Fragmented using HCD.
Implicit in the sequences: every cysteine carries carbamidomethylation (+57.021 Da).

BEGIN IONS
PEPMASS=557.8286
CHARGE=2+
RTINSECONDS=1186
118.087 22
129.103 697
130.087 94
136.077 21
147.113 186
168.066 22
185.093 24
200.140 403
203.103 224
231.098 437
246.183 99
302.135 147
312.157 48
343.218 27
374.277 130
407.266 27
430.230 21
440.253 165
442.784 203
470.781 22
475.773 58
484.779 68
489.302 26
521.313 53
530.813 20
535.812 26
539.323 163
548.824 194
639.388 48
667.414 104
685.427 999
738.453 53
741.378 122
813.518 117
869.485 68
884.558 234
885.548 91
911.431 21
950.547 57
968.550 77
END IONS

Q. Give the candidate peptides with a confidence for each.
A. TEAKPVDKVK
Reliability: 0.99

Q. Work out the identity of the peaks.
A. 685.427 = y6, 129.103 = y1-H2O, 231.098 = b2, 200.140 = internal AK, 884.558 = y8, 203.103 = a2, 442.784 = y8 2+, 548.824 = parent-H2O 2+, 147.113 = y1, 440.253 = internal KPVD, 539.323 = internal PVDKV, 302.135 = b3, 374.277 = y3, 741.378 = b7, 813.518 = y7, 667.414 = y6-H2O, 246.183 = y2, 130.087 = y1-NH3, 968.550 = b9, 484.779 = b9 2+, 869.485 = b8, 475.773 = b9-H2O 2+, 950.547 = b9-H2O, 312.157 = internal PVD, 407.266 = y7 2+, 343.218 = y6 2+, 489.302 = y4, 430.230 = b4